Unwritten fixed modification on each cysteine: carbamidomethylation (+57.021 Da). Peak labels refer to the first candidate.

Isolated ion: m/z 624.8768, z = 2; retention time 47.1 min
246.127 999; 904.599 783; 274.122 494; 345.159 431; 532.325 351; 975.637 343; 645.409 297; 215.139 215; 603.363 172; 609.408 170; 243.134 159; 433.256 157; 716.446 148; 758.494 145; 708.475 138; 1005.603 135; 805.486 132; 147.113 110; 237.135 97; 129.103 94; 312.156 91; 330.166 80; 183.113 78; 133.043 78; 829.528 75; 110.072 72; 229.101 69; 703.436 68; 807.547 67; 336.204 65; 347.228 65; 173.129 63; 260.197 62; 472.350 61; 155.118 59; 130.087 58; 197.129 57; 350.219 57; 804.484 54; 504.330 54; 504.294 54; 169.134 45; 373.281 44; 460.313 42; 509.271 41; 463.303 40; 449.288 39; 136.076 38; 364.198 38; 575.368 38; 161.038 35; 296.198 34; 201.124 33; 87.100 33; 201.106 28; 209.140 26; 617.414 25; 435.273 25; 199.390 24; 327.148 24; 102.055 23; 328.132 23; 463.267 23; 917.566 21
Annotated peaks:
147.113  y1 +K
260.197  y2 +L
373.281  y3 +I
472.350  y4 +V
609.408  y5 +H
708.475  y6 +V
807.547  y7 +V
904.599  y8 +P
975.637  y9 +A
274.122  b2 +CL
345.159  b3 +A
129.103  y1-18
130.087  y1-17
327.148  b3-18
133.043  a1
246.127  a2
169.134  internal PV-28
197.129  internal PV
209.140  internal VH-28
237.135  internal VH
296.198  internal PVV
336.204  internal VVH
350.219  internal HVI
433.256  internal PVVH
435.273  internal VVHV
449.288  internal VHVI
463.303  internal HVIL
532.325  internal PVVHV
645.409  internal PVVHVI
110.072  immonium H
Peptide call: CLAPVVHVILK - 75%; alternatively CLAPVVHVLLK - 25%
I/L variants: identical fragment masses.
Measured neutral mass: 1247.739 Da

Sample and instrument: Sample conditions: organism: Treponema phagedenis; material: cell pellet. Proteins were proteolysed with trypsin. Instrument: Q Exactive.